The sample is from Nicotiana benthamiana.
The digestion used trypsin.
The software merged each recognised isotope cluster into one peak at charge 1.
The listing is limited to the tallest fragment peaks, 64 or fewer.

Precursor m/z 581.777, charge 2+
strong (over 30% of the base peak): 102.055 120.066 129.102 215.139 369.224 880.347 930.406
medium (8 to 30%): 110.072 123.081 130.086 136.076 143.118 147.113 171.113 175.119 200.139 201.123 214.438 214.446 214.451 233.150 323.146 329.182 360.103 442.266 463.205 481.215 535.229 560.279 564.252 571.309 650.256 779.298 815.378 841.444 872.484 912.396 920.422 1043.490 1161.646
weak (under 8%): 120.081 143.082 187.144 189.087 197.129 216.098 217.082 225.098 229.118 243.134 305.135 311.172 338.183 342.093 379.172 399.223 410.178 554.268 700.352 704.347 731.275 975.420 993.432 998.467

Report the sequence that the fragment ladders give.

Since the precursor at m/z 581.777 has charge 2+, its neutral mass is 1161.539 Da.

The y-ion series, read from the C-terminus, with a start of 19.018 (water plus a proton):
y1 120.066: +101.048 = T
y2 233.150: +113.084 = L/I
y4 463.205: +230.055 = maybe D + D
Last y ion to whole peptide (MH+): 699.34 = a gap, left open

b-ion series, N-terminus onward, starting at 1.007 (a proton):
b2 200.139: +199.132 = perhaps A + K (order unknown)
b3 329.182: +129.043 = E
b4 442.266: +113.084 = L/I
b5 571.309: +129.043 = E
b6 700.352: +129.043 = E
b7 815.378: +115.026 = D
b8 930.406: +115.028 = D
b9 1043.490: +113.084 = L/I
From the last b ion up to MH+ less water: 101.05 = T

What the steps support is [199.132]ELEEDDLT; they leave the rest open. Leu and Ile weigh the same, so both are written L.

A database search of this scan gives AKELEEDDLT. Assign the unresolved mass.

Gap 199.132 -> AK (199.132)
Whole peptide: calculated 1161.540 Da, measured 1161.539.

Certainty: 99%
Fragment ions: [(120.066, "y1+"), (930.406, "b8+"), (102.055, "y1-H2O+"), (215.139, "y2-H2O+"), (200.139, "b2+"), (1043.490, "b9+"), (442.266, "b4+"), (329.182, "b3+"), (571.309, "b5+"), (912.396, "b8-H2O+"), (463.205, "y4+"), (233.150, "y2+"), (815.378, "b7+"), (360.103, "internal EDD"), (311.172, "b3-H2O+"), (700.352, "b6+"), (342.093, "internal EDD-H2O")]